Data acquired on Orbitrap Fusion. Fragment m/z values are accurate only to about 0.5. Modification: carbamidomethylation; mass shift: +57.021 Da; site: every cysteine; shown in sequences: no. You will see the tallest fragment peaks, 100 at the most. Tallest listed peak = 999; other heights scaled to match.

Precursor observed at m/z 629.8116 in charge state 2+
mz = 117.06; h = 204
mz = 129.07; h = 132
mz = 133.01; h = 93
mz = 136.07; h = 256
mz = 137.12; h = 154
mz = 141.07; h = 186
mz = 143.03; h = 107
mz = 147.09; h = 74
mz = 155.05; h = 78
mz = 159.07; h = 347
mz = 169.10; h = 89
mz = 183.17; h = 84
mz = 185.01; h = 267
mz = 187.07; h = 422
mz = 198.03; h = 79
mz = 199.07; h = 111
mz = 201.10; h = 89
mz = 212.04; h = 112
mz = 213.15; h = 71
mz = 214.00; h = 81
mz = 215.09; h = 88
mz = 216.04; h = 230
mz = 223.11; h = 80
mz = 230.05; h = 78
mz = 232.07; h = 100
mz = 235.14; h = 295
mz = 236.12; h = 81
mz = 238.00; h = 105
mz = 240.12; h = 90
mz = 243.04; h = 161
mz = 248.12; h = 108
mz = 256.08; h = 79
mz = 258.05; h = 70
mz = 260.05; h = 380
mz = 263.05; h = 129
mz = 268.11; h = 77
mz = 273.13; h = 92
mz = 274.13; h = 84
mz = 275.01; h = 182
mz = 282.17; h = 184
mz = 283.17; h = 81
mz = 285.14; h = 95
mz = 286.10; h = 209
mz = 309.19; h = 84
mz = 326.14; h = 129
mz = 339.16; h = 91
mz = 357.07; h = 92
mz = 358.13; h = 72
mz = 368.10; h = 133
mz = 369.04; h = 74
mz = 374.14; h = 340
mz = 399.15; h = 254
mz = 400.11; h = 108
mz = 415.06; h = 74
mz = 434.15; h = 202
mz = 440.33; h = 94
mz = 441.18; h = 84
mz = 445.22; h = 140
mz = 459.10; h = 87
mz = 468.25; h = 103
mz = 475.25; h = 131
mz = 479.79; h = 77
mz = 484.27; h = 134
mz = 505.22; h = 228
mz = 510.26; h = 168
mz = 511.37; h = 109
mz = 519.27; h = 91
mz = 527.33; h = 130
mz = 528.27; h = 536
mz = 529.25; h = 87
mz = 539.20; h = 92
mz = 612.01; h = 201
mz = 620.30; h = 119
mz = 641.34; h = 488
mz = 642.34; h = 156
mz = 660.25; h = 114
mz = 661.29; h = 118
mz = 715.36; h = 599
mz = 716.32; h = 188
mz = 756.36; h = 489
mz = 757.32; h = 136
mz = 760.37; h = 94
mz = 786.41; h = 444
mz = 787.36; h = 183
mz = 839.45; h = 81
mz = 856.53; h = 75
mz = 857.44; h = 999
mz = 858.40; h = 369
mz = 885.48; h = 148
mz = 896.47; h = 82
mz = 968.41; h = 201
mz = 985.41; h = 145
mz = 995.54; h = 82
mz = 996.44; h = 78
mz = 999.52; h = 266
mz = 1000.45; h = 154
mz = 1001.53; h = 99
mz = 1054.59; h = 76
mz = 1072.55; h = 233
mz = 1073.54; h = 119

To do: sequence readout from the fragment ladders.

Neutral precursor mass: 1257.609 Da, from m/z 629.8116 at charge 2+.

y ladder (C-terminus first), start = water + proton (19.018):
y(n) 185.01: +165.99 = a gap of unknown composition
y(n) 286.10: +101.09 = T
y(n) 399.15: +113.05 = L/I
y(n) 528.27: +129.12 = E
y(n) 641.34: +113.07 = L/I
y(n) 756.36: +115.02 = D
y(n) 857.44: +101.08 = T
y(n) 985.41: +127.97 = K/Q
y(n) 1072.55: +87.14 = S
Whole peptide (MH+) minus the last y ion: 186.07 = a gap that fits W, or A + D, or E + G, or S + V (order open)

Result: {186.07}S(K/Q)TDLELT{165.99}, incomplete where a mass is shown. Each L may be isoleucine.

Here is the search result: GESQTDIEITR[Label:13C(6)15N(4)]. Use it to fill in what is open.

186.07: GE, 186.064 by calculation
165.99: R[Label:13C(6)15N(4)], 166.109 by calculation
Its calculated mass is 1257.608 Da, and the precursor gives 1257.609.

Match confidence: confident
Peak labels: 159.07 a2; 169.10 b2-H2O; 185.01 y1; 187.07 b2; 256.08 b3-H2O; 268.11 y2-H2O; 286.10 y2; 374.14 a4; 399.15 y3; 510.26 y4-H2O; 528.27 y4; 529.25 y4 iso1; 641.34 y5; 642.34 y5 iso1; 756.36 y6; 757.32 y6 iso1; 839.45 y7-H2O; 857.44 y7; 858.40 y7 iso1; 968.41 y8-NH3; 985.41 y8; 1054.59 y9-H2O; 1072.55 y9; 1073.54 y9 iso1